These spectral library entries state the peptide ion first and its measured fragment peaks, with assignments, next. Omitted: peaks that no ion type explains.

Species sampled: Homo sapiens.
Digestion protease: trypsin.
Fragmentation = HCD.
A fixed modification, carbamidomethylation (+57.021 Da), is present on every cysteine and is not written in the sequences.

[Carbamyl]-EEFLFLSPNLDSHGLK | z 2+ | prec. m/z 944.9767
picco 120.081: 11 [imm F]
picco 129.102: 5 [y1-H2O]
picco 145.061: 6 [a1]
picco 147.113: 5 [y1]
picco 173.056: 47 [b1]
picco 195.088: 2 [internal HG]
picco 225.098: 2 [internal SH]
picco 233.164: 9 [internal FL-CO]
picco 249.123: 4 [internal EF-CO]
picco 261.159: 6 [internal FL]
picco 277.118: 4 [internal EF]
picco 284.087: 4 [b2-H2O]
picco 302.098: 86 [b2]
picco 317.218: 5 [y3]
picco 348.192: 3 [internal FLS]
picco 374.244: 2 [internal LFL]
picco 390.203: 3 [internal EFL]
picco 395.202: 4 [internal SHGL]
picco 408.227: 3 [internal FLF]
picco 421.171: 21 [a3]
picco 431.156: 4 [b3-H2O]
picco 440.213: 5 [internal PNLD]
picco 449.166: 100 [b3]
picco 454.277: 12 [y4]
picco 527.245: 4 [internal PNLDS]
picco 541.308: 22 [y5]
picco 562.250: 34 [b4]
picco 656.336: 13 [y6]
picco 664.306: 4 [internal PNLDSH]
picco 709.320: 3 [b5]
picco 769.421: 4 [y7]
picco 883.460: 3 [y8]
picco 962.506: 3 [y9-H2O]
picco 980.516: 41 [y9]
picco 1049.531: 5 [y10-H2O]
picco 1067.546: 40 [y10]
picco 1162.624: 2 [y11-H2O]
picco 1180.632: 21 [y11]
picco 1309.692: 3 [y12-H2O]
picco 1327.699: 20 [y12]
picco 1440.784: 6 [y13]
ID confidence: almost certain, 99%

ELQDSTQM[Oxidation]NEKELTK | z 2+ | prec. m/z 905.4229
picco 129.102: 55 [y1-H2O]
picco 130.086: 18 [y1-NH3]
picco 147.113: 42 [y1]
picco 215.139: 100 [a2]
picco 216.098: 11 [internal QD-CO]
picco 225.123: 34 [b2-H2O]
picco 230.150: 14 [y2-H2O]
picco 242.150: 18 [internal LQ]
picco 243.134: 23 [b2]
picco 244.092: 48 [internal QD]
picco 248.160: 83 [y2]
picco 331.125: 13 [internal QDS]
picco 353.181: 50 [b3-H2O]
picco 361.244: 45 [y3]
picco 371.192: 15 [b3]
picco 468.209: 31 [b4-H2O]
picco 472.277: 9 [y4-H2O]
picco 490.287: 34 [y4]
picco 555.241: 16 [b5-H2O]
picco 618.381: 35 [y5]
picco 630.825: 9 [y11-CH4SO^2]
picco 662.825: 10 [y11^2]
picco 720.334: 16 [y12^2]
picco 747.425: 18 [y6]
picco 775.361: 13 [y13-H2O^2]
picco 775.855: 30 [y13-NH3^2]
picco 784.368: 16 [y13^2]
picco 861.466: 28 [y7]
picco 873.429: 22 [parent-CH4SO^2]
picco 896.426: 11 [parent-H2O^2]
picco 944.508: 28 [y8-CH4SO]
picco 991.469: 9 [y8-NH3]
picco 1008.499: 28 [y8]
picco 1072.563: 23 [y9-CH4SO]
picco 1119.530: 12 [y9-NH3]
picco 1136.562: 9 [y9]
picco 1173.610: 19 [y10-CH4SO]
picco 1237.615: 15 [y10]
picco 1260.644: 29 [y11-CH4SO]
picco 1324.637: 20 [y11]
picco 1439.670: 36 [y12]
picco 1567.721: 9 [y13]
ID confidence: highly likely, 90%

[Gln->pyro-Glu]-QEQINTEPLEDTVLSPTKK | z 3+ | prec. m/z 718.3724
picco 173.129: 9 [internal TV-CO]
picco 183.150: 8 [internal PL-CO]
picco 198.088: 5 [internal NT-H2O]
picco 199.108: 3 [internal PT]
picco 201.124: 7 [internal TV]
picco 211.144: 5 [internal PL]
picco 213.087: 7 [a2]
picco 216.098: 17 [internal NT]
picco 228.135: 4 [internal IN]
picco 241.082: 27 [b2]
picco 258.109: 9 [internal EQ]
picco 275.208: 4 [y2]
picco 327.203: 6 [internal PTK]
picco 340.187: 6 [internal EPL]
picco 341.146: 6 [a3]
picco 351.129: 7 [b3-H2O]
picco 369.141: 100 [b3]
picco 454.231: 9 [a4]
picco 455.218: 8 [internal PLED]
picco 473.309: 19 [y4]
picco 482.227: 6 [b4]
picco 560.342: 19 [y5]
picco 655.368: 5 [y12-H2O^2]
picco 664.379: 46 [y12^2]
picco 673.424: 18 [y6]
picco 720.393: 10 [y13-NH3^2]
picco 728.899: 6 [y13^2]
picco 772.490: 8 [y7]
picco 779.425: 12 [y14^2]
picco 827.441: 8 [y15-H2O^2]
picco 827.934: 18 [y15-NH3^2]
picco 836.447: 22 [y15^2]
picco 873.546: 9 [y8]
picco 884.472: 6 [y16-NH3^2]
picco 892.985: 5 [y16^2]
picco 988.570: 17 [y9]
picco 1117.613: 15 [y10]
picco 1230.686: 5 [y11]
picco 1327.749: 46 [y12]
ID confidence: almost certain, 99%